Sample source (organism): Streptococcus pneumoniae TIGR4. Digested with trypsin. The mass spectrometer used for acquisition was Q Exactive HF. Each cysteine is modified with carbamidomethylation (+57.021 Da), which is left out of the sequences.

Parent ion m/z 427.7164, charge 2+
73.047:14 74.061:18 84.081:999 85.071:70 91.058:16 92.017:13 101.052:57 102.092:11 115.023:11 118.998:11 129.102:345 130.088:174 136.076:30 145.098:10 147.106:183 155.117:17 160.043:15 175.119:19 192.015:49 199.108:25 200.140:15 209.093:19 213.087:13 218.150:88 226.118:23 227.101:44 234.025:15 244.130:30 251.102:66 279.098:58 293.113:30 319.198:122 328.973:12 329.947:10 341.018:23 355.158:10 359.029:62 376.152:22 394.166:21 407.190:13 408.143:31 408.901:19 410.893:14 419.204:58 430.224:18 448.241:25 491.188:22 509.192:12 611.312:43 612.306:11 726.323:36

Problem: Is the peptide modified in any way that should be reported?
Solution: No modifications to list.

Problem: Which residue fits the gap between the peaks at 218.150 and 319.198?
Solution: A residue mass of 101.048, that of threonine (T), matches the observed gap of 101.048.

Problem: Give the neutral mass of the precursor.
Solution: Neutral mass: 853.418 Da; formula: (m/z − 1.00728) × 2.

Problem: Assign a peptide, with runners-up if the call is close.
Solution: KDYETAK
Assignment confidence: confident, 99%

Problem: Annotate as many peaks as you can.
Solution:
y2	218.150
y3	319.198
y4	448.241
b2	244.130
b3	407.190
y1-H2O	129.102
y1-NH3	130.088
y2-H2O	200.140
y6-NH3++	355.158
b2-H2O	226.118
b2-NH3	227.101
precursor-NH3++	419.204
internal-DYE	408.143
internal-DYET	509.192
Imm-T	74.061
Imm-K-NH3	84.081
Imm-Y	136.076

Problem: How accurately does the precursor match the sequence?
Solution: The expected m/z is 427.7164, making the error +0.1 ppm.